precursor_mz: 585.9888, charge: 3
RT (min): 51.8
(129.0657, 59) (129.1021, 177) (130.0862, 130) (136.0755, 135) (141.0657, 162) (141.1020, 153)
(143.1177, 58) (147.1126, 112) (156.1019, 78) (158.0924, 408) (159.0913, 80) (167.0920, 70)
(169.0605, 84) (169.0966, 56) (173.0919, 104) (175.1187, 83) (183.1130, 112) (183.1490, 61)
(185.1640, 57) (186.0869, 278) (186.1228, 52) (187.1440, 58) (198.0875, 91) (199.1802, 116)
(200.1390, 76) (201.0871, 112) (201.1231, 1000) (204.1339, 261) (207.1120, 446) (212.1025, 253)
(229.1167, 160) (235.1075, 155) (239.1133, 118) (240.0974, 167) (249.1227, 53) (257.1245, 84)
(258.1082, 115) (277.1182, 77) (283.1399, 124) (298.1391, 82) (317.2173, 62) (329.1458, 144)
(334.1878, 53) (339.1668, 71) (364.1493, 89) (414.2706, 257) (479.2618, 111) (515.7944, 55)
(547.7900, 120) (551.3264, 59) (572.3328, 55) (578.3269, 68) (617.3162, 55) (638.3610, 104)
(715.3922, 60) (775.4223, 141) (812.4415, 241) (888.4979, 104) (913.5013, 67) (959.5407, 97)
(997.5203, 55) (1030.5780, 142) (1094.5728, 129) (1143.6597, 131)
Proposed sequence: NAAEQVLAALHSHPLGK
Confidence: high
Modifications: none; Formula: C77H126N24O23; Theoretical neutral mass: 1754.9428 Da; Error: +1.0 ppm; Cleavages seen: 13 of 16; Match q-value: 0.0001; Protein: Carbamoyl dehydratase HypE (hypE, P24193); Position in protein: 282-298; Organism: Escherichia coli; Neutral mass: 1754.945 Da; Stretches of unproven order: N1-A2, E4-V6
Annotation:
(129.0657, 59)[?] (129.1021, 177)[y1-H2O] (130.0862, 130)[y1-NH3] (136.0755, 135)[?] (141.0657, 162)[?] (141.1020, 153)[?]
(143.1177, 58)[?] (147.1126, 112)[y1] (156.1019, 78)[?] (158.0924, 408)[a2] (159.0913, 80)[?] (167.0920, 70)[?]
(169.0605, 84)[b2-NH3] (169.0966, 56)[?] (173.0919, 104)[?] (175.1187, 83)[?] (183.1130, 112)[?] (183.1490, 61)[?]
(185.1640, 57)[?] (186.0869, 278)[b2] (186.1228, 52)[y2-H2O] (187.1440, 58)[?] (198.0875, 91)[?] (199.1802, 116)[?]
(200.1390, 76)[?] (201.0871, 112)[?] (201.1231, 1000)[?] (204.1339, 261)[y2] (207.1120, 446)[?] (212.1025, 253)[?]
(229.1167, 160)[?] (235.1075, 155)[?] (239.1133, 118)[b3-H2O] (240.0974, 167)[b3-NH3] (249.1227, 53)[?] (257.1245, 84)[b3]
(258.1082, 115)[?] (277.1182, 77)[?] (283.1399, 124)[?] (298.1391, 82)[?] (317.2173, 62)[y3] (329.1458, 144)[int(AEQ)]
(334.1878, 53)[?] (339.1668, 71)[?] (364.1493, 89)[?] (414.2706, 257)[y4] (479.2618, 111)[?] (515.7944, 55)[y10^2]
(547.7900, 120)[?] (551.3264, 59)[y5] (572.3328, 55)[y11^2] (578.3269, 68)[?] (617.3162, 55)[?] (638.3610, 104)[y6]
(715.3922, 60)[?] (775.4223, 141)[y7] (812.4415, 241)[?] (888.4979, 104)[y8] (913.5013, 67)[?] (959.5407, 97)[y9]
(997.5203, 55)[?] (1030.5780, 142)[y10] (1094.5728, 129)[?] (1143.6597, 131)[y11]

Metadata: Species: Escherichia coli. Enzymatic digestion was performed using trypsin. Setup: Q Exactive, HCD.